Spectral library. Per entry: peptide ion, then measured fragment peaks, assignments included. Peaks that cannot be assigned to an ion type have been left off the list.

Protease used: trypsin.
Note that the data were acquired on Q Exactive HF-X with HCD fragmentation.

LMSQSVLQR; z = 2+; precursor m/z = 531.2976
101.0724(4%) "immonium Q", 104.0546(11%) "immonium M", 158.0939(4%) "y(1)-NH3", 175.1213(42%) "y(1)", 201.0721(2%) "internal-MS-H2O"
216.1005(9%) "internal-SQ", 217.1397(57%) "a(2)", 219.0828(5%) "internal-MS", 245.1351(17%) "b(2)", 286.1558(2%) "y(2)-NH3"
303.1815(6%) "y(2)", 332.1678(4%) "b(3)", 356.7145(3%) "y(6)-H2O 2+", 398.2563(5%) "y(3)-H2O", 399.2402(4%) "y(3)-NH3"
400.2291(6%) "y(7)-H2O 2+", 416.2667(100%) "y(3)", 465.7515(4%) "y(8)-H2O 2+", 515.3384(10%) "y(4)", 522.2888(2%) "p-H2O 2+"
602.3699(32%) "y(5)", 713.4083(3%) "y(6)-NH3", 730.4291(12%) "y(6)", 799.4532(3%) "y(7)-H2O", 800.4400(6%) "y(7)-NH3"
817.4630(86%) "y(7)", 948.5063(12%) "y(8)"
Posterior probability: 0.99

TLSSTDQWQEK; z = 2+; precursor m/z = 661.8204
101.0726(6%) "immonium Q", 129.1040(4%) "y(1)-H2O", 147.1146(4%) "y(1)", 187.1465(100%) "a(2)", 215.1418(29%) "b(2)"
258.1477(4%) "y(2)-H2O", 302.1753(4%) "b(3)", 404.2181(3%) "y(3)", 590.3019(7%) "y(4)", 701.3409(2%) "y(5)-NH3"
718.3602(5%) "y(5)", 833.3883(7%) "y(6)", 934.4406(7%) "y(7)", 1021.4680(10%) "y(8)", 1108.5044(39%) "y(9)"
Posterior probability: 0.90